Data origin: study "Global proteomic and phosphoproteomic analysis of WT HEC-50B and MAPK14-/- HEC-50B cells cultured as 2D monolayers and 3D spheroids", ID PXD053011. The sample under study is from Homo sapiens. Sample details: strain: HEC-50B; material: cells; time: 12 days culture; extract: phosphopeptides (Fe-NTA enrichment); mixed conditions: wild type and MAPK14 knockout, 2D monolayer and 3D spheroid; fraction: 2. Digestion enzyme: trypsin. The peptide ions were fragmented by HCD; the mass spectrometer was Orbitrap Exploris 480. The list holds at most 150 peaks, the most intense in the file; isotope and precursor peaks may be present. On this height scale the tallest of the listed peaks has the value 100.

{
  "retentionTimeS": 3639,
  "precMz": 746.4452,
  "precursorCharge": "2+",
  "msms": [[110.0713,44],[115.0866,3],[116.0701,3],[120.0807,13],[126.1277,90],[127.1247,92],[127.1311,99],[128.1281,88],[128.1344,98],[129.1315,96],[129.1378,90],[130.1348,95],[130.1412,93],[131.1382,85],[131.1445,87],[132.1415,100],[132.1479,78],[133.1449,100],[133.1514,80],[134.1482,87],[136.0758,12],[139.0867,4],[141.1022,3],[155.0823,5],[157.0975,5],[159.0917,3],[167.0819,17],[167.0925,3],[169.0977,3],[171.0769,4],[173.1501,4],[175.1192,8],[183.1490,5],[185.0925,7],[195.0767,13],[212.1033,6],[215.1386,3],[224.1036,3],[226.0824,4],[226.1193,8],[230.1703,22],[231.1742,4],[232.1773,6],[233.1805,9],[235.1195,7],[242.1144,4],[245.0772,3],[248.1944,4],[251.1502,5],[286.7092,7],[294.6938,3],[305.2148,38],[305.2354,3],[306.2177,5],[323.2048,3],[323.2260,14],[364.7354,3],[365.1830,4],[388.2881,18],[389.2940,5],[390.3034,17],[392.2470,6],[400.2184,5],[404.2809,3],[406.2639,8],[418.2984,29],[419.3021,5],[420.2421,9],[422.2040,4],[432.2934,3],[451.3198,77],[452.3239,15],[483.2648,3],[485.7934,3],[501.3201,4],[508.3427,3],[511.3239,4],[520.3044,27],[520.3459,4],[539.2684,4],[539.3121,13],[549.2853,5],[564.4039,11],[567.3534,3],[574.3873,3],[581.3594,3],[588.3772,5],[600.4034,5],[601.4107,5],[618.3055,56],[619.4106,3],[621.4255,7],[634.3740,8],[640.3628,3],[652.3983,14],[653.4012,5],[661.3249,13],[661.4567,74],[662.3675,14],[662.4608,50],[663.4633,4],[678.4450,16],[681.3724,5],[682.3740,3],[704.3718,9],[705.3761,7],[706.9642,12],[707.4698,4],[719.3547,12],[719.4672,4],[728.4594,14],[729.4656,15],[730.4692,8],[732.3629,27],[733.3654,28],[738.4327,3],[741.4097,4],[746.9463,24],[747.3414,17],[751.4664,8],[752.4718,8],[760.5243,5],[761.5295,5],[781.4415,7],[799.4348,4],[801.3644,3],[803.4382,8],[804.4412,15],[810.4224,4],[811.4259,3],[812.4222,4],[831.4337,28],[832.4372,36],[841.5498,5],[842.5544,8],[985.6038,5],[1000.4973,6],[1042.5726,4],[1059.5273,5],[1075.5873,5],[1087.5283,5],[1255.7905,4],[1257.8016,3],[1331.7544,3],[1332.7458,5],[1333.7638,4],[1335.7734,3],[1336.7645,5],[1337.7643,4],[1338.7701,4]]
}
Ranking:
* (tmtpro)-IY(ph)AVPIK(tmtpro): 0.99
Modifications: a TMTpro tag on the N-terminus, phosphorylation on Y2 and a TMTpro tag on K7 | Precursor mass error: -0.0 ppm | Cleavages seen: 6 of 6 | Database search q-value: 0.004 | Protein: Tight junction protein 2 (TJP2, Q9UDY2) | Organism: Homo sapiens | Precursor neutral mass: 1490.876 Da | Order not fixed by the main ion series: none
What each peak is:
- reporter ion, 126.1277
- reporter ion, 127.1247
- reporter ion, 127.1311
- reporter ion, 128.1281
- reporter ion, 128.1344
- reporter ion, 129.1315
- reporter ion, 129.1378
- reporter ion, 130.1348
- reporter ion, 130.1412
- reporter ion, 131.1382
- reporter ion, 131.1445
- reporter ion, 132.1415
- reporter ion, 132.1479
- reporter ion, 133.1449
- reporter ion, 133.1514
- reporter ion, 134.1482
- imm. Y, 136.0758
- cleaved tag, 305.2148
- cleaved tag isotope, 306.2177
- a1, 390.3034
- b1, 418.2984
- b1 isotope, 419.3021
- y1, 451.3198
- y1 isotope, 452.3239
- y2, 564.4039
- b2, 661.3249
- y3, 661.4567
- y3 isotope, 662.4608
- y3 2nd isotope, 663.4633
- a3, 704.3718
- a3 isotope, 705.3761
- b3, 732.3629
- y4, 760.5243
- y4 isotope, 761.5295
- a4, 803.4382
- b4, 831.4337